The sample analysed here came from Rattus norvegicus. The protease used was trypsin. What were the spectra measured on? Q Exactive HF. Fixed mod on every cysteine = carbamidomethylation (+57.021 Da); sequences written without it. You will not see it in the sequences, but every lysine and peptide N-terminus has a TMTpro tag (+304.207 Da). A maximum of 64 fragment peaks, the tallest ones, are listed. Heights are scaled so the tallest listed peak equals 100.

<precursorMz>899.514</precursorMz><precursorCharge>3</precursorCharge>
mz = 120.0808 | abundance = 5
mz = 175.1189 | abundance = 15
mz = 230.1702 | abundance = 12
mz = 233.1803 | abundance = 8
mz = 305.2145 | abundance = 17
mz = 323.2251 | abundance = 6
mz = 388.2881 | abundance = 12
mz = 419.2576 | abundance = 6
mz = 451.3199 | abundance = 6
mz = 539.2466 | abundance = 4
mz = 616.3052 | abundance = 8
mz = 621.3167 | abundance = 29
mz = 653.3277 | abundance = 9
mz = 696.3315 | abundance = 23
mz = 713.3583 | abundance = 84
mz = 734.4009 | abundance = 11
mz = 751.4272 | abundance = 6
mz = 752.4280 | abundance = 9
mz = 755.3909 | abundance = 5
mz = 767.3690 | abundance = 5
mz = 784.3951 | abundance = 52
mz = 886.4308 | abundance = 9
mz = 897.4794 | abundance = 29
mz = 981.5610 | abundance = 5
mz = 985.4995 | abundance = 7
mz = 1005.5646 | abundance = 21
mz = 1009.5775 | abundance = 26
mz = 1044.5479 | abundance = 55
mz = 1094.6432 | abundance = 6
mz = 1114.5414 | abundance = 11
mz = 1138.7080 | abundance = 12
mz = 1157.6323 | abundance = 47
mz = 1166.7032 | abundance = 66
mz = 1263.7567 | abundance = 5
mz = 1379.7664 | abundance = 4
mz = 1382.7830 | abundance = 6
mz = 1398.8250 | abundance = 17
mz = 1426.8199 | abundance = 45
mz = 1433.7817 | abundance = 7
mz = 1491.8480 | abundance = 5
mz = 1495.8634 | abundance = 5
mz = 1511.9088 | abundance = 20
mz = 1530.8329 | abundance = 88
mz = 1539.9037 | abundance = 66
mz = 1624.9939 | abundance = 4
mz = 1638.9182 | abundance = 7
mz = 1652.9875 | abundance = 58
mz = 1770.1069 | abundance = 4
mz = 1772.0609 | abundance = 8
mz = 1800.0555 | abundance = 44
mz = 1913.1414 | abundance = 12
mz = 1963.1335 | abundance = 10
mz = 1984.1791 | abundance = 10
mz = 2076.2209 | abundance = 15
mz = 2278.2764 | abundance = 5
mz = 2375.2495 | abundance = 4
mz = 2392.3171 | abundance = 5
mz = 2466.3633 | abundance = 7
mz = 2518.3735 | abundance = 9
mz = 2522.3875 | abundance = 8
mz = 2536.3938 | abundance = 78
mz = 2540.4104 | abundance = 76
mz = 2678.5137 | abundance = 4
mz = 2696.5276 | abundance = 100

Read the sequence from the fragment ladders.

A neutral mass of 2695.520 Da follows from the precursor at m/z 899.514 with charge 3+.

y fragments, read from the C-terminus, starting with one water and one proton (19.018):
y1 175.1189: +156.1011 = R
y(n) 616.3052: +441.1863 = an unassigned stretch
y(n) 713.3583: +97.0531 = P
y(n) 784.3951: +71.0368 = A
y(n) 897.4794: +113.0843 = L/I
y(n) 1044.5479: +147.0685 = F
y(n) 1157.6323: +113.0844 = L/I
y(n) 1433.7817: +276.1494 = a gap, perhaps L/I + Y
y(n) 1530.8329: +97.0512 = P
y(n) 1963.1335: +432.3006 = K(+304.21)
y(n) 2076.2209: +113.0874 = L/I
y(n) 2278.2764: +202.0555 = a gap, perhaps D + S
Subtract the last y ion from the whole peptide (MH+): 418.25 = N with the terminal +304.21

Starting from a proton (1.007), the b series reads from the N-terminus:
b1 419.2576: +418.2503 = N with the terminal +304.21
b3 621.3167: +202.0591 = a gap, perhaps A + M, or D + S
b4 734.4009: +113.0842 = L/I
b5 1166.7032: +432.3023 = K(+304.21)
b6 1263.7567: +97.0535 = P
b7 1426.8199: +163.0632 = Y
b8 1539.9037: +113.0838 = L/I
b9 1652.9875: +113.0838 = L/I
b10 1800.0555: +147.0680 = F
b11 1913.1414: +113.0859 = L/I
b12 1984.1791: +71.0377 = A

Sequence with mass gaps: N[202.0591]LKPYLLFLAP[441.1863]R. L stands for leucine or isoleucine, which have the same mass.

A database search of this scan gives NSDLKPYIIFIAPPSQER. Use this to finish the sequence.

202.0591 = SD (calculated 202.059)
441.1863 = PSQE (calculated 441.186)
The peptide's calculated mass is 2695.519 Da.

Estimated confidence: very high, 99%
Assigned peaks:
* 120.0808 = F immonium
* 175.1189 = y1
* 305.2145 = whole tag
* 419.2576 = b1
* 539.2466 = int(PPSQE)
* 616.3052 = y5
* 621.3167 = b3
* 696.3315 = y6-NH3
* 713.3583 = y6
* 734.4009 = b4
* 767.3690 = y7-NH3
* 784.3951 = y7
* 897.4794 = y8
* 1044.5479 = y9
* 1138.7080 = a5
* 1157.6323 = y10
* 1166.7032 = b5
* 1263.7567 = b6
* 1398.8250 = a7
* 1426.8199 = b7
* 1433.7817 = y12
* 1511.9088 = a8
* 1530.8329 = y13
* 1539.9037 = b8
* 1624.9939 = a9
* 1652.9875 = b9
* 1772.0609 = a10
* 1800.0555 = b10
* 1913.1414 = b11
* 1963.1335 = y14
* 1984.1791 = b12
* 2076.2209 = y15
* 2278.2764 = y17
* 2696.5276 = precursor